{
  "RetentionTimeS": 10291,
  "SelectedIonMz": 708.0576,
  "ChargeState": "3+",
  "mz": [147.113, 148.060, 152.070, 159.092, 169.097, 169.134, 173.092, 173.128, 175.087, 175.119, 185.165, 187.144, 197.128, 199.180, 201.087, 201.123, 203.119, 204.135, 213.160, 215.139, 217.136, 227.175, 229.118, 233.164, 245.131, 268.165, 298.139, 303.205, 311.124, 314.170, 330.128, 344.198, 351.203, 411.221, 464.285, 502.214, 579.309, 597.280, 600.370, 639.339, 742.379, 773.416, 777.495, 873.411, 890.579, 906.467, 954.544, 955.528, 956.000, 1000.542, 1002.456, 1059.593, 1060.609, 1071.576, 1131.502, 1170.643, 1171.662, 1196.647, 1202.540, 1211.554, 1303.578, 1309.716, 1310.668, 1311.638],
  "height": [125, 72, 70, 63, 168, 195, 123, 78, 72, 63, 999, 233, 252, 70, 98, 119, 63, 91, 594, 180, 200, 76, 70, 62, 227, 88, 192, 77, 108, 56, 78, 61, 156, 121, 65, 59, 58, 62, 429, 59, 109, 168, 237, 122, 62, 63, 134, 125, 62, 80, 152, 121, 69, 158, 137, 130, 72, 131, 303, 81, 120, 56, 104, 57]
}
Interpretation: VIVTADDVLHSW(+15.99)AVPSLGVK
How sure: less likely
Ions assigned: 147.113 [y1]; 303.205 [y3]; 600.370 [y6]; 1059.593 [y10]; 1196.647 [y11]; 1309.716 [y12]; 213.160 [b2]; 954.544 [y9-H2O]; 955.528 [y9-NH3]; 185.165 [a2]; 268.165 [int(AVP)]; 330.128 [int(DDV)]; 159.092 [immonium W]

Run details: In terms of species, the sample is from Taeniopygia guttata. Sample details: run type: fraction series; extract: RIPA buffer protein extract, SDS-PAGE in-gel tryptic digest. Peptides were generated by digestion with trypsin. Mass spectrometer: Q Exactive. Fragmentation method: HCD.